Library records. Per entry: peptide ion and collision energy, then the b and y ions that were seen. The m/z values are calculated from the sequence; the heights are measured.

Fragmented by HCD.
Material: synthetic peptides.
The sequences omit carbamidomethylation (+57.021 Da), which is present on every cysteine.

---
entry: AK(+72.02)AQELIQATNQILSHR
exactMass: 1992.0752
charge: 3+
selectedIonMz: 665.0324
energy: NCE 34
mz_values: [175.119, 272.160, 300.653, 312.178, 343.198, 357.195, 399.210, 471.256, 484.767, 512.294, 520.286, 584.315, 600.299, 625.378, 640.857, 697.399, 713.383, 753.437, 761.920, 825.950, 826.467, 861.468, 867.480, 954.525, 968.527, 1039.564, 1167.623, 1280.707, 1393.791, 1522.834]
intensity_values: [30, 90, 3, 17, 35, 4, 61, 5, 7, 61, 8, 5, 17, 37, 9, 13, 19, 18, 5, 5, 11, 23, 40, 3, 59, 83, 100, 37, 8, 6]
assignment: ["y1", "b2", "b5^2", "y2", "b3", "b6^2", "y3", "b4", "y8^2", "y4", "y9^2", "y10^2", "b5", "y5", "y11^2", "y12^2", "b6", "y6", "y13^2", "y14^2", "b7", "y15^2", "y7", "b8", "y8", "y9", "y10", "y11", "y12", "y13"]

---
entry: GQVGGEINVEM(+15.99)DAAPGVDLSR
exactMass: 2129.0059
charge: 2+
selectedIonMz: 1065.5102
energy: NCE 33
mz_values: [175.119, 186.087, 375.235, 743.405, 755.368, 814.442, 854.437, 885.479, 1000.506, 1147.541, 1276.584, 1375.652]
intensity_values: [34, 16, 20, 100, 29, 13, 54, 23, 26, 38, 65, 17]
assignment: ["y1", "b2", "y3", "y7", "b8", "y8", "b9", "y9", "y10", "y11", "y12", "y13"]

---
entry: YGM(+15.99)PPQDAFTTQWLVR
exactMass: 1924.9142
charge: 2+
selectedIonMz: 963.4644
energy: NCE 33
mz_values: [175.119, 221.092, 274.187, 368.127, 387.271, 465.180, 573.351, 701.409, 731.378, 779.904, 802.457, 903.505, 1050.573, 1121.610, 1236.637, 1364.696, 1461.749, 1558.801]
intensity_values: [30, 16, 7, 15, 8, 2, 8, 8, 20, 100, 15, 30, 32, 50, 45, 20, 43, 39]
assignment: ["y1", "b2", "y2", "b3", "y3", "b4", "y4", "y5", "y12^2", "y13^2", "y6", "y7", "y8", "y9", "y10", "y11", "y12", "y13"]

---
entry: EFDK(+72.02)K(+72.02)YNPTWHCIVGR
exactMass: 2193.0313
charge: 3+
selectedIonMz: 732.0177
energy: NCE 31
mz_values: [175.119, 232.140, 277.118, 331.209, 371.195, 396.692, 444.293, 478.224, 583.772, 592.261, 604.324, 741.382, 792.377, 801.896, 901.954, 981.956, 1010.467, 1028.509, 1166.536]
intensity_values: [100, 79, 29, 40, 3, 1, 29, 43, 2, 28, 1, 7, 18, 3, 1, 1, 2, 4, 3]
assignment: ["y1", "y2", "b2", "y3", "y6^2", "b5^2", "y4", "b6^2", "b8^2", "b4", "y5", "y6", "b5", "y12^2", "y13^2", "b14^2", "b15^2", "y8", "b8"]

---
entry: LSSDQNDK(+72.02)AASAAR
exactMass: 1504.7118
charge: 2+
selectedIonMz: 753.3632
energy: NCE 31
mz_values: [175.119, 201.123, 246.156, 288.155, 317.193, 373.711, 403.182, 404.225, 475.262, 488.246, 531.241, 546.299, 552.276, 609.789, 645.284, 653.305, 696.821, 746.416, 760.311, 861.442, 960.427, 975.485, 1031.464, 1102.501, 1103.544, 1189.533, 1218.571, 1260.570, 1305.603, 1331.607, 1392.635]
intensity_values: [35, 32, 32, 2, 30, 1, 14, 70, 82, 3, 9, 100, 8, 3, 6, 7, 2, 56, 6, 50, 2, 82, 1, 1, 20, 1, 20, 1, 22, 1, 10]
assignment: ["y1", "b2", "y2", "b3", "y3", "y7^2", "b4", "y4", "y5", "y9^2", "b5", "y6", "y10^2", "y11^2", "b6", "y12^2", "y13^2", "y7", "b7", "y8", "b8", "y9", "b9", "b10", "y10", "b11", "y11", "b12", "y12", "b13", "y13"]

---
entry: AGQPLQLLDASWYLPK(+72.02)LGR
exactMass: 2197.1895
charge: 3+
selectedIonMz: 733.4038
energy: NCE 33
mz_values: [129.066, 175.119, 232.140, 257.124, 321.700, 345.224, 354.177, 378.242, 467.261, 545.341, 595.320, 596.330, 642.393, 708.404, 755.477, 821.488, 918.541, 936.515, 1007.552, 1094.584, 1104.620, 1191.652, 1262.689, 1280.663, 1377.716, 1490.800, 1603.884]
intensity_values: [4, 4, 4, 5, 23, 5, 1, 3, 3, 5, 5, 1, 100, 6, 30, 4, 32, 3, 3, 5, 9, 5, 3, 2, 4, 2, 1]
assignment: ["b2", "y1", "y2", "b3", "y5^2", "y3", "b4", "y6^2", "b5", "y4", "b6", "y9^2", "y5", "b7", "y6", "b8", "y7", "b9", "b10", "b11", "y8", "y9", "y10", "b12", "y11", "y12", "y13"]

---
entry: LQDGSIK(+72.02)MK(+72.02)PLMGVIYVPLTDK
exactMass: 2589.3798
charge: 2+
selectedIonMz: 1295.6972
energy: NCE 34
mz_values: [147.113, 242.150, 262.140, 363.187, 476.271, 501.230, 573.324, 614.314, 672.393, 835.456, 948.540, 1047.609, 1104.630, 1145.587, 1235.670, 1445.807, 1645.923]
intensity_values: [8, 10, 5, 21, 4, 5, 100, 5, 14, 8, 7, 4, 8, 3, 4, 24, 4]
assignment: ["y1", "b2", "y2", "y3", "y4", "b5", "y5", "b6", "y6", "y7", "y8", "y9", "y10", "b9", "y11", "y13", "y14"]

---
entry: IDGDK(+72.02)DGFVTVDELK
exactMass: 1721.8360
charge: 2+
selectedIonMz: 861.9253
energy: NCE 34
mz_values: [147.113, 229.118, 260.197, 286.140, 389.239, 401.167, 504.266, 504.274, 603.335, 704.383, 716.310, 719.359, 803.451, 920.400, 950.519, 1007.541, 1122.568, 1322.684, 1494.732, 1609.759]
intensity_values: [29, 32, 38, 12, 25, 16, 51, 51, 31, 95, 11, 7, 91, 5, 25, 97, 100, 22, 18, 16]
assignment: ["y1", "b2", "y2", "b3", "y3", "b4", "y4", "y9^2", "y5", "y6", "b6", "y12^2", "y7", "b8", "y8", "y9", "y10", "y11", "y13", "y14"]

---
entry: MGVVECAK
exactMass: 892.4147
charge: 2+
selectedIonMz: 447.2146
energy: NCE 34
mz_values: [147.113, 189.069, 218.150, 288.138, 303.649, 353.184, 378.181, 507.223, 606.292, 705.360, 762.381]
intensity_values: [13, 62, 20, 19, 2, 1, 64, 61, 87, 22, 100]
assignment: ["y1", "b2", "y2", "b3", "y5^2", "y6^2", "y3", "y4", "y5", "y6", "y7"]